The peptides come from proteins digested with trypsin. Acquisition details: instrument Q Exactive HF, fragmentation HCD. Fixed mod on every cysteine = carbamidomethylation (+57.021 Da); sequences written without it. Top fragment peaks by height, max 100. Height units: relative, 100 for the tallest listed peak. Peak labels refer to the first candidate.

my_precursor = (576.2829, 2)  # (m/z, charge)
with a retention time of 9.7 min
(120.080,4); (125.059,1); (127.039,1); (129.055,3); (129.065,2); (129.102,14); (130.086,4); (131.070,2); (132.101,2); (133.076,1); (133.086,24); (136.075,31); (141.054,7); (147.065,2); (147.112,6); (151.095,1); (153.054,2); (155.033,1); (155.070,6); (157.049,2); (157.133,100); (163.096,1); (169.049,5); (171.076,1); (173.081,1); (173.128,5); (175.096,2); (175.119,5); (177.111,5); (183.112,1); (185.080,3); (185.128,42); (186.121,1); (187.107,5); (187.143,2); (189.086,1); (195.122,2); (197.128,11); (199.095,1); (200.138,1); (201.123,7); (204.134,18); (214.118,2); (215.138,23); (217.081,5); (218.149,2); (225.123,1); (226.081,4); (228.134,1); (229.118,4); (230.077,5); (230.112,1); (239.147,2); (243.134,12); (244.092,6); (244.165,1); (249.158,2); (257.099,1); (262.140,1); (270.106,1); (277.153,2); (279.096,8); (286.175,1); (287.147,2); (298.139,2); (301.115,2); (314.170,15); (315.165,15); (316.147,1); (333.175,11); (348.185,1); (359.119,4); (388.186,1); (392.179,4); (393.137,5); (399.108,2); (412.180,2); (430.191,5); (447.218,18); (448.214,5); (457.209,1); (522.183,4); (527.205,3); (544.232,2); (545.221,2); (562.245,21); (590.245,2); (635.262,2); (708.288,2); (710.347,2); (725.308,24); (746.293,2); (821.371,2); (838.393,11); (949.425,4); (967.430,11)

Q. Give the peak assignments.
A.
147.112 y1
204.134 y2
333.175 y3
447.218 y4
562.245 y5
725.308 y6
838.393 y7
967.430 y8
185.128 b2
314.170 b3
129.102 y1-H2O
130.086 y1-NH3
186.121 y2-H2O
187.107 y2-NH3
315.165 y3-H2O
316.147 y3-NH3
430.191 y4-NH3
544.232 y5-H2O
545.221 y5-NH3
708.288 y6-NH3
821.371 y7-NH3
949.425 y8-H2O
157.133 a2
286.175 a3
215.138 internal IE-CO
225.123 internal IE-H2O
226.081 internal NE-H2O
230.077 internal DN
243.134 internal IE
244.092 internal NE
249.158 internal LY-CO
277.153 internal LY
279.096 internal YD
301.115 internal NEG
359.119 internal DNE
392.179 internal LYD
393.137 internal YDN
522.183 internal YDNE
136.075 Imm-Y

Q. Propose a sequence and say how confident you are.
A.
1. AIELYDNEGK: 99%

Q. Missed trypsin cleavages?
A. There are none.